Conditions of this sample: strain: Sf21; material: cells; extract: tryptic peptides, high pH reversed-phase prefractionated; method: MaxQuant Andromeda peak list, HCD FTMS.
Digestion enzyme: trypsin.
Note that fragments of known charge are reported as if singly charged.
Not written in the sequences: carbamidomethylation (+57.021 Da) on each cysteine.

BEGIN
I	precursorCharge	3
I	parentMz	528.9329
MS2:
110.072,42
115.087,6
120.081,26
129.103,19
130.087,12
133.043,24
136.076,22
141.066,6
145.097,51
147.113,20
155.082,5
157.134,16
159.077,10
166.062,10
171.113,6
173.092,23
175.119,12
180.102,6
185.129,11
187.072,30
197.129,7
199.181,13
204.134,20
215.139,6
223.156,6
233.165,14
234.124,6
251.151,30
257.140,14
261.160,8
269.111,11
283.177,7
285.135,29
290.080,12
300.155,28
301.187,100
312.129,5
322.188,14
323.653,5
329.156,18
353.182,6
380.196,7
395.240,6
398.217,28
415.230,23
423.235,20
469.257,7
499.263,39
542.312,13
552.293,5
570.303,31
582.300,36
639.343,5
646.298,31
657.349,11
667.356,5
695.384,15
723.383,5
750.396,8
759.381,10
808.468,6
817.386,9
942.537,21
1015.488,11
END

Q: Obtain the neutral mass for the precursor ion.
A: Neutral mass: 1583.777 Da; formula: (m/z − 1.00728) × 3.

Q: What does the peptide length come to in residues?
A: Residues: 14.

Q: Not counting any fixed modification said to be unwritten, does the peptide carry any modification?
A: No modifications to list.

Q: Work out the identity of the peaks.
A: y(1) = 147.113; y(2) = 204.134; y(3) = 301.187; y(4) = 415.230; y(7) = 817.386; y(9) = 1015.488; b(2) = 173.092; b(4) = 423.235; b(5) = 570.303; b(6) = 667.356; y(1)-H2O = 129.103; y(1)-NH3 = 130.087; y(3)-H2O = 283.177; y(6)-H2O = 639.343; b(2)-H2O = 155.082; b(5)-H2O = 552.293; b(7)-H2O = 750.396; a(2) = 145.097; a(4) = 395.240; a(5) = 542.312; internal-AI-CO = 157.134; internal-AI = 185.129; internal-IH-CO = 223.156; internal-IH = 251.151; internal-HF-CO = 257.140; internal-HF = 285.135; internal-CE = 290.080; internal-AIH = 322.188; internal-IHF = 398.217; internal-AIHF = 469.257; imm. H = 110.072; imm. F = 120.081; imm. C(cam) = 133.043

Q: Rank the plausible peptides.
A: TAIHFPTCEINPGK
Confidence: secure, 99%